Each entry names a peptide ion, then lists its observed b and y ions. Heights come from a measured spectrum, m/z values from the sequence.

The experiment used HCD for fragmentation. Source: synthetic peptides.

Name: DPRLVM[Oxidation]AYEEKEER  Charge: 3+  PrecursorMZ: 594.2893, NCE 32
175.119 (36%) <y1>
281.153 (21%) <y4++>
304.162 (64%) <y2>
345.674 (21%) <y5++>
364.692 (29%) <b6++>
400.210 (14%) <b7++>
433.204 (57%) <y3>
491.727 (29%) <y7++>
527.246 (7%) <y8++>
561.299 (64%) <y4>
581.341 (14%) <b5>
690.342 (79%) <y5>
728.376 (14%) <b6>
799.413 (14%) <b7>
819.384 (100%) <y6>
982.448 (21%) <y7>
1053.485 (14%) <y8>

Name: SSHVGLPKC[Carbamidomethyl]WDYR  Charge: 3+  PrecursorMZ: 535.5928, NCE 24
175.071 (3%) <b2>
175.119 (4%) <y1>
312.130 (30%) <b3>
338.182 (100%) <y2>
339.682 (2%) <b7++>
400.163 (17%) <y5++>
403.730 (4%) <b8++>
411.199 (24%) <b4>
453.209 (7%) <y3>
468.220 (7%) <b5>
483.745 (9%) <b9++>
512.737 (35%) <y7++>
569.279 (4%) <y8++>
576.785 (2%) <b10++>
581.304 (36%) <b6>
597.790 (60%) <y9++>
634.298 (85%) <b11++>
639.289 (19%) <y4>
647.324 (49%) <y10++>
678.357 (3%) <b7>
715.854 (22%) <y11++>
759.370 (1%) <y12++>
799.319 (30%) <y5>
806.452 (7%) <b8>
927.414 (3%) <y6>
1024.467 (3%) <y7>

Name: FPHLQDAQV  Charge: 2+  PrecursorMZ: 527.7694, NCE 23
118.086 (41%) <y1>
245.128 (2%) <b2>
246.145 (21%) <y2>
317.182 (2%) <y3>
369.682 (10%) <b6++>
382.187 (5%) <b3>
405.201 (33%) <b7++>
405.709 (13%) <y7++>
432.209 (2%) <y4>
469.230 (91%) <b8++>
495.271 (7%) <b4>
560.267 (1%) <y5>
623.330 (25%) <b5>
738.357 (26%) <b6>
809.394 (100%) <b7>
810.410 (39%) <y7>
937.453 (87%) <b8>

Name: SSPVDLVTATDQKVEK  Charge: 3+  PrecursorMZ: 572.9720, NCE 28
147.113 (7%) <y1>
175.071 (24%) <b2>
276.155 (4%) <y2>
316.192 (4%) <y5++>
375.224 (2%) <y3>
424.230 (4%) <y7++>
459.748 (4%) <y8++>
503.319 (2%) <y4>
510.272 (11%) <y9++>
559.806 (9%) <y10++>
616.348 (9%) <y11++>
631.377 (7%) <y5>
673.862 (54%) <y12++>
723.396 (28%) <y13++>
746.404 (11%) <y6>
771.922 (100%) <y14++>
847.452 (15%) <y7>
918.489 (13%) <y8>
1019.537 (30%) <y9>
1118.605 (9%) <y10>
1346.716 (4%) <y12>

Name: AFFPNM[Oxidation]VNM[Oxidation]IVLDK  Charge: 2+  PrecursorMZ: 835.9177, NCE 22
219.113 (6%) <b2>
262.140 (4%) <y2>
366.181 (6%) <b3>
375.224 (7%) <y3>
474.292 (2%) <y4>
653.331 (100%) <y11++>
726.865 (56%) <y12++>
800.399 (2%) <y13++>
823.381 (2%) <b7>
848.455 (4%) <y7>
947.523 (2%) <y8>
1296.612 (2%) <b11>
1305.654 (14%) <y11>

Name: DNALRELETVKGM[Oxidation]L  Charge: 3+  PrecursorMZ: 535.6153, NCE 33
132.102 (96%) <y1>
230.077 (100%) <b2>
279.137 (13%) <y2>
301.114 (23%) <b3>
332.689 (5%) <y6++>
336.159 (13%) <y3>
350.175 (4%) <b6++>
406.717 (2%) <b7++>
464.254 (54%) <y4>
563.322 (27%) <y5>
596.324 (27%) <y10++>
652.866 (42%) <y11++>
663.854 (6%) <b12++>
664.370 (49%) <y6>
688.384 (60%) <y12++>
699.342 (28%) <b6>
793.412 (16%) <y7>
812.426 (12%) <b7>
941.469 (8%) <b8>

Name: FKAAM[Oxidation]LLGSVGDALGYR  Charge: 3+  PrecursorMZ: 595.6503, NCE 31
175.119 (7%) <y1>
276.171 (4%) <b2>
283.144 (3%) <b5++>
338.182 (4%) <y2>
339.686 (6%) <b6++>
395.204 (37%) <y3>
468.255 (3%) <b9++>
508.288 (26%) <y4>
565.280 (8%) <b5>
579.325 (35%) <y5>
603.813 (2%) <b12++>
678.364 (24%) <b6>
694.352 (22%) <y6>
751.373 (100%) <y7>
791.448 (8%) <b7>
848.470 (6%) <b8>
850.442 (11%) <y8>
935.502 (15%) <b9>
937.474 (7%) <y9>
994.495 (29%) <y10>

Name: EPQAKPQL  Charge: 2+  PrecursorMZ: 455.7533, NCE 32
132.102 (20%) <y1>
227.103 (1%) <b2>
260.160 (6%) <y2>
326.177 (2%) <b6++>
357.213 (100%) <y3>
390.206 (2%) <b7++>
391.232 (17%) <y7++>
485.308 (29%) <y4>
554.293 (3%) <b5>
556.345 (36%) <y5>
684.404 (19%) <y6>

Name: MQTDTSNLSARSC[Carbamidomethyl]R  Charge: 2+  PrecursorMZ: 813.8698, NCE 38
175.119 (29%) <y1>
260.106 (53%) <b2>
335.150 (3%) <y2>
361.154 (9%) <b3>
422.182 (21%) <y3>
425.222 (6%) <y7++>
525.759 (8%) <y9++>
576.283 (100%) <y10++>
633.796 (5%) <y11++>
649.320 (5%) <y5>
684.320 (9%) <y12++>
748.350 (8%) <y13++>
849.436 (3%) <y7>
1050.511 (5%) <y9>
1266.586 (5%) <y11>
1367.633 (3%) <y12>

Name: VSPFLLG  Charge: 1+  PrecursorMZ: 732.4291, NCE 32
187.108 (9%) <b2>
189.123 (11%) <y2>
284.160 (26%) <b3>
302.207 (27%) <y3>
431.229 (15%) <b4>
544.313 (10%) <b5>
546.329 (100%) <y5>